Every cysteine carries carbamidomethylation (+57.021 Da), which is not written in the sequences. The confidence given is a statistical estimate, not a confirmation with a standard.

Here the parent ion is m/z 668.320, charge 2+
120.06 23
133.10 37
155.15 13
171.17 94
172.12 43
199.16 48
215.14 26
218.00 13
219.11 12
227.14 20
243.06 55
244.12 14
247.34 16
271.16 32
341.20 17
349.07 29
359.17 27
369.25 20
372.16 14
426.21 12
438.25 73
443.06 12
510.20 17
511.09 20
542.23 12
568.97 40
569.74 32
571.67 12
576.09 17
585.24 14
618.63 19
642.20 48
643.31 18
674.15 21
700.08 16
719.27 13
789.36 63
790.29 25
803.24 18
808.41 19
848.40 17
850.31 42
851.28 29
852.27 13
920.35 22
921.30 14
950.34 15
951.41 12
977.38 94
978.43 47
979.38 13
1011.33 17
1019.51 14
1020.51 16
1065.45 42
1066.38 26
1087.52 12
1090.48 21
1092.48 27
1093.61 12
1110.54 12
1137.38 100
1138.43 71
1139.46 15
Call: VVCGMFGFPGEK[Label:13C(6)15N(2)] [very high, 99%]
Mods: a heavy SILAC label on K12
Monoisotopic mass: 1334.6243 Da
Matched intensity: 46%
Cleavages seen: 9 of 11
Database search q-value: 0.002
Ions assigned: imm(F) (120.06), y1 (155.15), a2 (171.17), b2 (199.16), y3 (341.20), b3 (359.17), y4 (438.25), y5 (585.24), y6 (642.20), y6 13C (643.31), y7 (789.36), y7 13C (790.29), y8 (920.35), y8 13C (921.30), y9 (977.38), y9 13C (978.43), y10 (1137.38), y10 13C (1138.43)

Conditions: Sample organism: Sus scrofa domesticus. Explants homogenized in Tris with inhibitors, reduced with DTT, alkylated with iodoacetamide, GuHCl resuspension, trypsin digestion, C18 SPE; nanoLC on 50 cm EASY-Spray C18, 60 min gradient, Orbitrap Fusion Lumos DDA with CID ion-trap MS2. The sample: material: articular cartilage explant; medium: SILAC DMEM with 10% dialyzed FBS, heavy arginine and lysine. Enzyme: trypsin. Mass spectrometer: Orbitrap Fusion Lumos. Fragmentation method: HCD. Fragment masses are of low resolution, good to about 0.5 m/z.